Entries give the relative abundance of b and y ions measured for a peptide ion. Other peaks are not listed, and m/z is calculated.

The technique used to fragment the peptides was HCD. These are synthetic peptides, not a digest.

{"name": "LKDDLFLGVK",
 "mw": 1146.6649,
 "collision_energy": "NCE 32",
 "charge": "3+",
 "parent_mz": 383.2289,
 "mz_array": [147.113, 208.647, 236.624, 242.186, 246.181, 282.181, 303.203, 357.213, 416.287, 472.240, 563.355, 585.324, 732.393],
 "intensity_array": [100, 5, 13, 12, 22, 2, 88, 12, 72, 38, 17, 15, 8],
 "annotation": ["y1", "y4++", "b4++", "b2", "y2", "y5++", "y3", "b3", "y4", "b4", "y5", "b5", "b6"]}

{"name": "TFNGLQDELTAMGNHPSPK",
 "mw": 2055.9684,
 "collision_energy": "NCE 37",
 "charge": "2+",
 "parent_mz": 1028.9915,
 "mz_array": [147.113, 244.166, 249.123, 331.198, 363.166, 420.188, 428.250, 533.272, 565.309, 679.352, 736.374, 867.414, 938.451, 1039.499, 1152.583, 1281.626, 1378.631, 1396.653, 1524.711, 1694.817],
 "intensity_array": [9, 100, 55, 33, 9, 46, 92, 6, 28, 12, 59, 44, 49, 62, 33, 25, 7, 33, 15, 4],
 "annotation": ["y1", "y2", "b2", "y3", "b3", "b4", "y4", "b5", "y5", "y6", "y7", "y8", "y9", "y10", "y11", "y12", "b13", "y13", "y14", "y16"]}

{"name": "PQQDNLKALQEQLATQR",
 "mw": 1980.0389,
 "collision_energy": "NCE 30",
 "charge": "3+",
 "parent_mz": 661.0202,
 "mz_array": [175.119, 226.119, 303.178, 354.177, 404.225, 448.235, 469.204, 475.262, 583.247, 588.346, 633.328, 643.365, 696.331, 697.357, 716.405, 756.928, 814.442, 824.426, 845.448, 878.471, 895.463, 942.500, 973.506, 1086.590, 1157.627],
 "intensity_array": [23, 100, 10, 12, 26, 24, 13, 60, 14, 49, 17, 28, 32, 13, 51, 12, 28, 16, 67, 65, 13, 31, 61, 32, 41],
 "annotation": ["y1", "b2", "y2", "b3", "y3", "b8++", "b4", "y4", "b5", "y5", "b11++", "y11++", "b6", "b12++", "y6", "y13++", "y14++", "b7", "y7", "y15++", "b8", "y16++", "y8", "y9", "y10"]}